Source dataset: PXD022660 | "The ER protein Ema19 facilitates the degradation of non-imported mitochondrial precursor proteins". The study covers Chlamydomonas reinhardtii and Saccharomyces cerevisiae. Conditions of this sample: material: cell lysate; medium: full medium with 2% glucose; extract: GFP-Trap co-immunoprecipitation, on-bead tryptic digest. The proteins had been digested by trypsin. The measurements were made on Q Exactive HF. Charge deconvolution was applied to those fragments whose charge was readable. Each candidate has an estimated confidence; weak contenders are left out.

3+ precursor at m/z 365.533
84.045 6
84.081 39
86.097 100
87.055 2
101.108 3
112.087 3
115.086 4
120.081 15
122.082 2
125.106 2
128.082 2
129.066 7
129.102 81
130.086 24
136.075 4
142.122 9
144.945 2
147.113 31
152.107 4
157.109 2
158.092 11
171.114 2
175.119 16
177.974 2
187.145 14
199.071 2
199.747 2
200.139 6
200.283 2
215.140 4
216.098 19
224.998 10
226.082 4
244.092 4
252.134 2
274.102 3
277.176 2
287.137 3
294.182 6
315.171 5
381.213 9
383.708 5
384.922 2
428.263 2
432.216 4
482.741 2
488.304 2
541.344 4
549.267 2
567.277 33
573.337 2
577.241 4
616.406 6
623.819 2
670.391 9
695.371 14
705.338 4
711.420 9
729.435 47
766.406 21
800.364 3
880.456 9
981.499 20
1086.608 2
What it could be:
1. LTNAKGESFK: 0.99
Modified residues: none
Molecular formula: C48H79N13O16
Theoretical neutral mass: 1093.5768 Da
Matched intensity: 70%
Bonds covered: 8 of 9
Source protein: tRNA-aminoacylation cofactor ARC1 (ARC1, P46672)
Neutral mass: 1093.577 Da
Order not shown by the fragments: G6-E7
Explained peaks:
ion	m/z
y1	147.113
y2	294.182
y3	381.213
y5	567.277
y6	695.371
y7	766.406
y7++	383.708
y8	880.456
y9	981.499
b2	215.140
y1-H2O	129.102
y1-NH3	130.086
y5-H2O	549.267
y8-NH3++	432.216
y9-NH3++	482.741
a2	187.145
int(AK)	200.139
int(TN)	216.098
int(GES)	274.102
int(TNA)	287.137
E-H2O immonium	84.045
K-NH3 immonium	84.081
L/I immonium	86.097
N immonium	87.055
K immonium	101.108
F immonium	120.081